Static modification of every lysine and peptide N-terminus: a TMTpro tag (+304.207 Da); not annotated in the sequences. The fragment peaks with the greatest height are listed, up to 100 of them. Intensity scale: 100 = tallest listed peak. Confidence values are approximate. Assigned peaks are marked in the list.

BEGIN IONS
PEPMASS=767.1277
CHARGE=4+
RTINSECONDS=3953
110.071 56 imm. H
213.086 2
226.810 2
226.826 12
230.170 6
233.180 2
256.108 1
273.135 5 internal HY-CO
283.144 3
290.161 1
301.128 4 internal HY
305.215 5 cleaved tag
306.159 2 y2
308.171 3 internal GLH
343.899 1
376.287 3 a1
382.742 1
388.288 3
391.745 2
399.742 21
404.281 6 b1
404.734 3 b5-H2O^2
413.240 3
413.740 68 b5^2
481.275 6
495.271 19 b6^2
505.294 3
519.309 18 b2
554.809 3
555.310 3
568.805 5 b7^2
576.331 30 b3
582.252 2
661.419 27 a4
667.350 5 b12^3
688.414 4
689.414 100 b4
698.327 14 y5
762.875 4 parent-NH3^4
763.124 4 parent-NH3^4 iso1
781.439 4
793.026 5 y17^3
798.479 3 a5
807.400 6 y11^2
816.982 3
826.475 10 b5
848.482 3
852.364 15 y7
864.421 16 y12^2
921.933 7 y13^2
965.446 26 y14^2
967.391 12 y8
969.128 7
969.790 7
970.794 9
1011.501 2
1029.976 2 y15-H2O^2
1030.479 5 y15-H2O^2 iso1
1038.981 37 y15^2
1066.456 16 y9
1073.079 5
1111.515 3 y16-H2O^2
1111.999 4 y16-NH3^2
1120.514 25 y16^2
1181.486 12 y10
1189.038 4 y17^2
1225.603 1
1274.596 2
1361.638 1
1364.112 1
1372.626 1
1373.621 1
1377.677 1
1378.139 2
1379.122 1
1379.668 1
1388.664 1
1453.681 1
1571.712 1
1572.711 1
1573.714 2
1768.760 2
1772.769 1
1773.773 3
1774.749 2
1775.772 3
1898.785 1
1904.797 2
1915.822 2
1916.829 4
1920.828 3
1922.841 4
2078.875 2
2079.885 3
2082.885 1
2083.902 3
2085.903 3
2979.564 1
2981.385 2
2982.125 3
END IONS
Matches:
#1 VDGLHYFSDNKDVDGD(-h2o)QTYMR, very likely
PTMs: dehydration on D16
Formula: C122[13C]14H203N31[15N]4O43S
Precursor mass error: -0.9 ppm
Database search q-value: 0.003
Neutral mass: 3064.482 Da
Residues the ladder does not order: G15-D16, Q17-Y19, M20-R21

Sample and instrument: Protease: trypsin. Which instrument? Orbitrap Fusion Lumos.